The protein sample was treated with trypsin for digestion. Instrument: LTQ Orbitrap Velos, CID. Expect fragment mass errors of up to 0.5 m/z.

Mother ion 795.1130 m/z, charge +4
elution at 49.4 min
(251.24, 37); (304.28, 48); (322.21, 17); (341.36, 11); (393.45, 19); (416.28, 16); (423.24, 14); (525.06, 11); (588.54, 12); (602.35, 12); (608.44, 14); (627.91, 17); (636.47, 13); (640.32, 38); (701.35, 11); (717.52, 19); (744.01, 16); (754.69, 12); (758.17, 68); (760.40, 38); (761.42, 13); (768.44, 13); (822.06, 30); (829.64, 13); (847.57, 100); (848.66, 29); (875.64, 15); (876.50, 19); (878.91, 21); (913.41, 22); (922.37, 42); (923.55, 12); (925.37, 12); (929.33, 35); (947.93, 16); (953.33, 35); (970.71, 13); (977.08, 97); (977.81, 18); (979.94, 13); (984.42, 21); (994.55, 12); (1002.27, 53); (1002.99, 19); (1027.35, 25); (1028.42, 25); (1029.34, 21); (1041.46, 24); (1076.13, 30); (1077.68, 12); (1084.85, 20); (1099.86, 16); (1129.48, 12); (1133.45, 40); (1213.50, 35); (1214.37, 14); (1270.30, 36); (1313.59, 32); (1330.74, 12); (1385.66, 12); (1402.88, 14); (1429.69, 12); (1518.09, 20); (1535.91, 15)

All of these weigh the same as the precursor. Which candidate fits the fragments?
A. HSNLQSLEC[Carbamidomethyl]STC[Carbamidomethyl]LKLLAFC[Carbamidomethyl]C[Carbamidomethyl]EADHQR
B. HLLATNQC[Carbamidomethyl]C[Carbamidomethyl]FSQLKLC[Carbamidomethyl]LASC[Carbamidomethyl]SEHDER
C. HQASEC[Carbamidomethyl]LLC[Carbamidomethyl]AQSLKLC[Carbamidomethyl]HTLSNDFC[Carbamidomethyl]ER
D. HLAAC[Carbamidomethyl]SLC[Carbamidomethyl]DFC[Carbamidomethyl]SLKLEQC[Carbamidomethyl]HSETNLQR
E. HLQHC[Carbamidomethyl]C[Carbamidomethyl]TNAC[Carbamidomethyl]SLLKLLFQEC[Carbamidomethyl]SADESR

The answer is D, HLAAC[Carbamidomethyl]SLC[Carbamidomethyl]DFC[Carbamidomethyl]SLKLEQC[Carbamidomethyl]HSETNLQR. Matched b and y fragment ions: 6 for A, 5 for B, 8 for C, 27 for D and 6 for E.

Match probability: 0.99
Assignments: y7 847.57; y12 2+ 758.17; y16 2+ 1002.27; b3-H2O 304.28; y15 2+ 922.37; y18 2+ 1133.45; b6 640.32; y6 760.40; b2 251.24; y19 2+ 1213.50; y22 3+ 929.33; y21 2+ 1313.59; y13 2+ 822.06; y7 M+1 848.66; b9 1028.42; b8 913.41; y14 2+ 878.91; b9 M+1 1029.34; y8 984.42; y17 3+ 717.52; b3 322.21; y3 416.28; y6 M+1 761.42; b13 2+ 768.44; b10 2+ 588.54; y11 2+ 701.35